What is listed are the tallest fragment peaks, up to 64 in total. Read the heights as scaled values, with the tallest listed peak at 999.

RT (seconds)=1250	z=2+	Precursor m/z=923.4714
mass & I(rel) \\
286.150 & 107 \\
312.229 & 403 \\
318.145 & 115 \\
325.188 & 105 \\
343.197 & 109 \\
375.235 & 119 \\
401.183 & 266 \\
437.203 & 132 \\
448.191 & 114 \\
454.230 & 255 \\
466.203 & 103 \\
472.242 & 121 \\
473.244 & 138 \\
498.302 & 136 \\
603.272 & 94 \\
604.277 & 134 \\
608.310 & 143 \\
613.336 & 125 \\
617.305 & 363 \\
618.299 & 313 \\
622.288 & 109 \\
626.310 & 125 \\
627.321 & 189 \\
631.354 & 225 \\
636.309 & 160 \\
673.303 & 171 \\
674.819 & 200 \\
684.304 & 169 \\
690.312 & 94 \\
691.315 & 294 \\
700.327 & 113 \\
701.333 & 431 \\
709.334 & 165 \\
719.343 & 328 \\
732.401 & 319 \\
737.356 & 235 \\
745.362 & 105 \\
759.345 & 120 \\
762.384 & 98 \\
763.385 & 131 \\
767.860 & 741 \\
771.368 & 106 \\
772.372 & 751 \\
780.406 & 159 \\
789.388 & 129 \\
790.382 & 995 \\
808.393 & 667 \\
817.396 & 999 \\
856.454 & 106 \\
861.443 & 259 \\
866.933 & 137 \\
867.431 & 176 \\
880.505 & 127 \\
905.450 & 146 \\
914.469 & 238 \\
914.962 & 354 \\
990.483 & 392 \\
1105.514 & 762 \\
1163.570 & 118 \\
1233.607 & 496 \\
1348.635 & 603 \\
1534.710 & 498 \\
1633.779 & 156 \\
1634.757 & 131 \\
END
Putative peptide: LVVWDKDEETGAQSIR
Reliability: almost certain
Theoretical neutral mass: 1844.9268 Da
Precursor mass error: +0.8 ppm
Matched intensity: 55%
Bonds covered: 11 of 15
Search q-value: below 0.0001
Source protein: DNA-directed RNA polymerase subunit beta (rpoB, Q1D7U3)
Observed mass: 1844.928 Da
Order taken from the database: G11-Q13, S14-R16
What each peak is: 375.235 y3 | 631.354 y6 | 732.401 y7 | 861.443 y8 | 990.483 y9 | 1105.514 y10 | 1233.607 y11 | 617.305 y11^2+ | 1348.635 y12 | 674.819 y12^2+ | 1534.710 y13 | 767.860 y13^2+ | 1633.779 y14 | 817.396 y14^2+ | 866.933 y15^2+ | 312.229 b3 | 498.302 b4 | 613.336 b5 | 856.454 b7 | 608.310 y11-H2O^2+ | 759.345 y13-NH3^2+ | 808.393 y14-H2O^2+ | 771.368 b14-NH3^2+ | 914.469 parent-H2O^2+ | 914.962 parent-NH3^2+ | 401.183 internal-VWD | 867.431 y15^2+ isotope

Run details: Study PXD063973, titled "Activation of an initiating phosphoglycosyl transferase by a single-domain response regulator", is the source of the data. This sample is of Myxococcus xanthus DK 1622 origin. Recorded for this sample: strain: DK1622 background; material: cells. Proteolytic enzyme: trypsin. Fragmentation by HCD; spectra measured on Orbitrap Exploris 480.